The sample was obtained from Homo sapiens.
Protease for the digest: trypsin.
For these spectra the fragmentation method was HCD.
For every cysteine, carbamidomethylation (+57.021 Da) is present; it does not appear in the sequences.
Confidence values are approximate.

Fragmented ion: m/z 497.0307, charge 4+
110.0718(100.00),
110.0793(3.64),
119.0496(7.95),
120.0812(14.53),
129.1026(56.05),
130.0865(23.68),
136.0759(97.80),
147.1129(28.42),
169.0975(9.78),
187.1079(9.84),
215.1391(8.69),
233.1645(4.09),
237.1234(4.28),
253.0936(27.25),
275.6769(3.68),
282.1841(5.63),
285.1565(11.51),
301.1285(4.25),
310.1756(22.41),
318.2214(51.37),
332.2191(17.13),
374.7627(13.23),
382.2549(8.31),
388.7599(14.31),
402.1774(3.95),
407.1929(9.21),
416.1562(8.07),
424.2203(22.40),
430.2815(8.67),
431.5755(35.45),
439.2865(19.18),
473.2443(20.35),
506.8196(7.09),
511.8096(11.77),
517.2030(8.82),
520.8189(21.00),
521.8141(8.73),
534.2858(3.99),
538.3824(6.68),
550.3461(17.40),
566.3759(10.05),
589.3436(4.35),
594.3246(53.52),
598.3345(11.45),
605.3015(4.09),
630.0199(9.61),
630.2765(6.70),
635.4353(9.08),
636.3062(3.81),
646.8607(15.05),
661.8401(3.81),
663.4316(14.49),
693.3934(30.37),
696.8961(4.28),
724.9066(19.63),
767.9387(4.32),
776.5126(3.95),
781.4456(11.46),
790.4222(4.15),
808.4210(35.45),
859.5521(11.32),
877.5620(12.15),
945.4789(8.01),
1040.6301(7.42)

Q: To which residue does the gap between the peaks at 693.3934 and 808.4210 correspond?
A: Here the gap is 115.0276, a match for aspartate (D) with its residue mass of 115.0269.

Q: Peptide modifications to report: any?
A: Nope.

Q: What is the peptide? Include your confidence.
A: PKRPAILTYHDVGLNYK
Match confidence: 0.99
Lower-ranked matches: none

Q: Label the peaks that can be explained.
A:
y1 147.11
y2 310.18
y3 424.22
y5 594.32
y6 693.39
y7 808.42
y8 945.48
y8^2 473.24
y10^2 605.30
y11^2 661.84
y16^3 630.02
b3 382.25
b5 550.35
b5^2 275.68
b6 663.43
b6^2 332.22
b7 776.51
b7^2 388.76
b8 877.56
b8^2 439.29
b9 1040.63
b9^2 520.82
b10^2 589.34
b11^2 646.86
b11^3 431.58
b13^2 724.91
b14^2 781.45
y1-H2O 129.10
y1-NH3 130.09
y3-NH3 407.19
b8-H2O 859.55
b8-H2O^2 430.28
b9-H2O^2 511.81
a6 635.44
int(PA) 169.10
int(LT) 215.14
int(HD) 253.09
int(PAI) 282.18
int(GLN) 285.16
int(YH) 301.13
int(TYH) 402.18
int(YHD) 416.16
int(TYHD) 517.20
imm(H) 110.07
imm(Y) 136.08

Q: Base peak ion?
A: It is imm(H) at m/z 110.0718: the immonium ion of histidine.

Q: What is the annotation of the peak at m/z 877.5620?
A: The peak at m/z 877.5620 belongs to b8, i.e. the first 8 residues (PKRPAILT), charge 1+.